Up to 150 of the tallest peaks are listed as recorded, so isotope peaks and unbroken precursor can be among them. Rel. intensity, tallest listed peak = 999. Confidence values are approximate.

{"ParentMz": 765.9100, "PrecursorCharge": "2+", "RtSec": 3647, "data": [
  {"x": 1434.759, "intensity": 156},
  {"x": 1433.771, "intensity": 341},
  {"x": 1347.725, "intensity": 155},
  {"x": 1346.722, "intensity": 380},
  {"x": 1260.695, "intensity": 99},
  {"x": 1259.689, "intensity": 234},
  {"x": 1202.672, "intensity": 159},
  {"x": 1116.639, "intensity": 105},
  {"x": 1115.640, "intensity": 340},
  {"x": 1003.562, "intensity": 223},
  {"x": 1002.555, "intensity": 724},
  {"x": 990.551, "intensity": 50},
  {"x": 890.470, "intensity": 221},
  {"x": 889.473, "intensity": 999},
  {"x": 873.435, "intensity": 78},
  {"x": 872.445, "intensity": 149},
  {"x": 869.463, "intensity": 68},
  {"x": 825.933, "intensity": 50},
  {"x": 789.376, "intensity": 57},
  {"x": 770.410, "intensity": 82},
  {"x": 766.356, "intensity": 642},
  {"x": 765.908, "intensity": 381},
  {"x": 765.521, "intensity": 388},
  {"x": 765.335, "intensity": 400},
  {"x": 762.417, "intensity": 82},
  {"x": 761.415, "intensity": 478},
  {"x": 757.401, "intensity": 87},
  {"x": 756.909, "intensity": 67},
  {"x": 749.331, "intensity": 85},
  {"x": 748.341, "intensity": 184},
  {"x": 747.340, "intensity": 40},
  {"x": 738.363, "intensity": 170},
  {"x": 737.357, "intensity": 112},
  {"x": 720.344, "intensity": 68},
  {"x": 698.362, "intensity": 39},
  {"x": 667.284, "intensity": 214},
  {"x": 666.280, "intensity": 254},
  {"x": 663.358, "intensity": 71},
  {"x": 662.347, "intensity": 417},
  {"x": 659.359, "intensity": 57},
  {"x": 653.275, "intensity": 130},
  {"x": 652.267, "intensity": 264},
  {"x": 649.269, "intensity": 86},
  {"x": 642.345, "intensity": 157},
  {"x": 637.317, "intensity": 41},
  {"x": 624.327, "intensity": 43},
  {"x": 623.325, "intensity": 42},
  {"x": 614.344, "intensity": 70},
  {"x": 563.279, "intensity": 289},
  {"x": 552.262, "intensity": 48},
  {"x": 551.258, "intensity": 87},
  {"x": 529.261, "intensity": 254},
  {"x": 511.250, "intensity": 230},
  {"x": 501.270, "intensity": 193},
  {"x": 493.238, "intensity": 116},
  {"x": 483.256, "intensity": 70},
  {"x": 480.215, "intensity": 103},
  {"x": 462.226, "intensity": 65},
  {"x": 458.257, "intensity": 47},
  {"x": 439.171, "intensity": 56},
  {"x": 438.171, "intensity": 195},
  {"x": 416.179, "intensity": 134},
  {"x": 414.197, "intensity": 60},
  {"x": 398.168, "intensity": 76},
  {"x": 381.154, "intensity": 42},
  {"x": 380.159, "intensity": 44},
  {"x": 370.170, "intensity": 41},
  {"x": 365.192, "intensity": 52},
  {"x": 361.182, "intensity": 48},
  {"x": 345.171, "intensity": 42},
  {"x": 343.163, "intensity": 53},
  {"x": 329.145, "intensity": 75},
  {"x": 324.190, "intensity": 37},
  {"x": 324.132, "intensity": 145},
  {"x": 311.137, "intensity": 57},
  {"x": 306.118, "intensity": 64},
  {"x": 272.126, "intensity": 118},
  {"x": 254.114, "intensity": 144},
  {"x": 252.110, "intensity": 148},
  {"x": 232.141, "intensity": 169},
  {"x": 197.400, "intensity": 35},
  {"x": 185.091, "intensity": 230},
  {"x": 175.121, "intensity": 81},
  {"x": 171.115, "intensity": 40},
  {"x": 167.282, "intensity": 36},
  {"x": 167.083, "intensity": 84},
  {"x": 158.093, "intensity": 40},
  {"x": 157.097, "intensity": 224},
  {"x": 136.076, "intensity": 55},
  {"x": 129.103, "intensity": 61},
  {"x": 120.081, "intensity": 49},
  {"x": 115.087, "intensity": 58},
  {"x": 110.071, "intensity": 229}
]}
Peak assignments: 157.097 [a2], 158.093 [y1-NH3], 167.083 [b2-H2O], 175.121 [y1], 185.091 [b2], 232.141 [y2], 254.114 [b3-H2O], 272.126 [b3], 311.137 [b4-H2O], 329.145 [b4], 361.182 [y3], 398.168 [b5-H2O], 416.179 [b5], 462.226 [y4], 501.270 [a6], 511.250 [b6-H2O], 529.261 [b6], 563.279 [y5], 624.327 [b7-H2O], 642.345 [b7], 662.347 [y6], 756.909 [p-H2O++], 757.401 [p-NH3++], 761.415 [y7], 762.417 [y7 13C], 765.908 [p++], 770.410 [b8], 869.463 [b9], 872.445 [y8-NH3], 889.473 [y8], 890.470 [y8 13C], 1002.555 [y9], 1003.562 [y9 13C], 1115.640 [y10], 1116.639 [y10 13C], 1202.672 [y11], 1259.689 [y12], 1260.695 [y12 13C], 1346.722 [y13], 1347.725 [y13 13C], 1433.771 [y14]
ID: PSSGSLIQVVTTEGR, probability 99%
Formula: C64H111N19O24; Calculated monoisotopic mass: 1529.8049 Da; Error: +0.3 ppm; Share of listed intensity explained: 60%; Cleavages seen: 14 of 14; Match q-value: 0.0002; From protein: Dihydropteridine reductase (QDPR, P09417); Species: Homo sapiens; Residues whose order the peaks leave open: none

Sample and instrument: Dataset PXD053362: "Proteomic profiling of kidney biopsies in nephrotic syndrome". The analysed material came from Homo sapiens. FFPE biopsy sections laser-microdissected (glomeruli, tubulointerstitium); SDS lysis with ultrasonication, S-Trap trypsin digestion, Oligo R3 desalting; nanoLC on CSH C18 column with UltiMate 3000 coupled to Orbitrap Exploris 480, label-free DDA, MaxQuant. For digestion, trypsin was used. Mass spectrometer: Orbitrap Exploris 480. Fragmentation method: HCD.